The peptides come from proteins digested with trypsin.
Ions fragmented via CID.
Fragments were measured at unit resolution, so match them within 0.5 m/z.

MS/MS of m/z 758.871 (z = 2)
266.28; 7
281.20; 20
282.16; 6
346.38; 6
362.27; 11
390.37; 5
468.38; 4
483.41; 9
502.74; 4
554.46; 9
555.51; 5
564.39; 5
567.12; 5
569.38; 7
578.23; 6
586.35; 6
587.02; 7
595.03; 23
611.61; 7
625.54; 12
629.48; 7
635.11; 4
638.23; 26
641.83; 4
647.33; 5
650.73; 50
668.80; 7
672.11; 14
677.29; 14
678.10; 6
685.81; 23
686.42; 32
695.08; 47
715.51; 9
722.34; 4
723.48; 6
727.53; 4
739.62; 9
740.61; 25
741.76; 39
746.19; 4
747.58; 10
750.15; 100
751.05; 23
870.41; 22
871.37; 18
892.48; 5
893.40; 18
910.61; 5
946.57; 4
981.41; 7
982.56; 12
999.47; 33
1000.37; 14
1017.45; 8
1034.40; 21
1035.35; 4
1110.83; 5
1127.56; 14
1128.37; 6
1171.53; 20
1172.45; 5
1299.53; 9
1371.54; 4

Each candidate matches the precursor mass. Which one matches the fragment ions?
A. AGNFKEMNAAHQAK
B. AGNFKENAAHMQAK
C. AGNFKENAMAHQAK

It is A, AGNFKEMNAAHQAK. Looking at matched b and y ions, we get 21 for A, 15 for B and 18 for C.

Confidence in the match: high
Annotation:
362.27  a4
483.41  y4
554.46  y5
555.51  y5 M+1
564.39  y10(2+)
625.54  y6
647.33  b6
650.73  b12(2+)
685.81  b13(2+) or y12-H2O(2+)
695.08  y12(2+)
722.34  y7-NH3
723.48  y13(2+)
750.15  parent-H2O(2+)
870.41  y8
892.48  b8
981.41  y9-H2O
999.47  y9
1000.37  y9 M+1
1017.45  b10-NH3
1034.40  b10
1035.35  b10 M+1
1127.56  y10
1128.37  y10 M+1
1171.53  b11
1172.45  b11 M+1
1299.53  b12